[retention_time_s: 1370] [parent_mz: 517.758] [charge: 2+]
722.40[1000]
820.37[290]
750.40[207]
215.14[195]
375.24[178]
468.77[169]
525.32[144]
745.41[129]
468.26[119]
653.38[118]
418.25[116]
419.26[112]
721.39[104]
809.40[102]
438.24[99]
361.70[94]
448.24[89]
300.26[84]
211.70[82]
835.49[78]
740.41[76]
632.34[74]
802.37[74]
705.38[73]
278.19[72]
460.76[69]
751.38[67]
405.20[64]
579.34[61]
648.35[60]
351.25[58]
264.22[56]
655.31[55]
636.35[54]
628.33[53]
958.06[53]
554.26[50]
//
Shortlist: {"TIS(ph)QSSSLK(+4)": "99%"}
Formula: C39H68[2H]4N11O19P
Calculated mass: 1033.4995 Da
Explained intensity: 53%
Protein: AF4/FMR2 family member 4 (AFF4, Q9UHB7)
Protein's organism: Homo sapiens
Order not fixed by the main ion series: T1-I2, L8-K9
Interpreted peaks: 722.40 y7-H3PO4, 820.37 y7, 215.14 b2, 468.77 prec-H3PO4^2, 525.32 y5, 653.38 y6, 418.25 y8-H3PO4^2, 361.70 y7-H3PO4^2, 835.49 y8-H3PO4, 802.37 y7-H2O, 351.25 y3, 264.22 y2, 636.35 y6-NH3

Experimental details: The sample was prepared from Homo sapiens. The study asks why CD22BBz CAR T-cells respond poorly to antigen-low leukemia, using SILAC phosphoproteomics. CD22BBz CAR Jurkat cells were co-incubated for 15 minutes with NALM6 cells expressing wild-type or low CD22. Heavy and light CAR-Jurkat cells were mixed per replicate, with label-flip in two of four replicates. Experimental condition: strain: Jurkat (CD22BBz CAR clone) co-incubated with NALM6; material: cells; time: 15 min co-incubation; extract: phosphopeptides (TiO2 and Fe-NTA enrichment); fraction: high pH fraction 5. The peptides come from proteins digested with trypsin. Acquisition details: instrument Q Exactive HF-X, fragmentation HCD.